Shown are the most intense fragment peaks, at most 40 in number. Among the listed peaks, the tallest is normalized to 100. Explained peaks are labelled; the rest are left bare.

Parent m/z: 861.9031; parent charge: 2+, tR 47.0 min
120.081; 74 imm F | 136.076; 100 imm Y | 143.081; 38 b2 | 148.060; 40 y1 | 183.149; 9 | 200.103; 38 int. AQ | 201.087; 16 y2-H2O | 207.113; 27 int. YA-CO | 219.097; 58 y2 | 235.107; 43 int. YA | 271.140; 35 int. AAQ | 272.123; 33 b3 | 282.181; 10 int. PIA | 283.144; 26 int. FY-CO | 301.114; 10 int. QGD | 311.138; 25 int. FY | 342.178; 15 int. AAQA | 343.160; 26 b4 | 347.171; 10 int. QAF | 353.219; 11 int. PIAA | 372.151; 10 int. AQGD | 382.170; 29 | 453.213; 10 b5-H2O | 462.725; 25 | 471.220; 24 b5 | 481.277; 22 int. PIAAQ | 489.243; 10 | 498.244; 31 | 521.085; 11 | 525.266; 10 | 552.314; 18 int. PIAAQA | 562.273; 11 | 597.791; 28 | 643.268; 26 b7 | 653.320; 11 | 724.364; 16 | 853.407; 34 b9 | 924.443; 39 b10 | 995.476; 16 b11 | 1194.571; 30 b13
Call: AAEAQGDPIAAQAFYAE - 0.99
Chemical formula: C76H111N19O27; Calculated mass: 1721.7897 Da; Precursor error: +1.1 ppm; Bond coverage: 11 of 16; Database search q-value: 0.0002; Protein match: Soluble lytic murein transglycosylase SdpA (sdpA, A0A0H3C7P1); Location: 386-402; Species: Caulobacter vibrioides; Precursor neutral mass: 1721.792 Da

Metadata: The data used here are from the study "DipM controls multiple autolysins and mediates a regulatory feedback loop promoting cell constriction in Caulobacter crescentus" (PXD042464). Biological source: Caulobacter vibrioides. Experimental condition: strain: NA1000 derivative; material: cells; extract: anti-FLAG co-immunoprecipitation after formaldehyde crosslinking. The digestion used trypsin. Run on Q Exactive Plus, fragmented with HCD.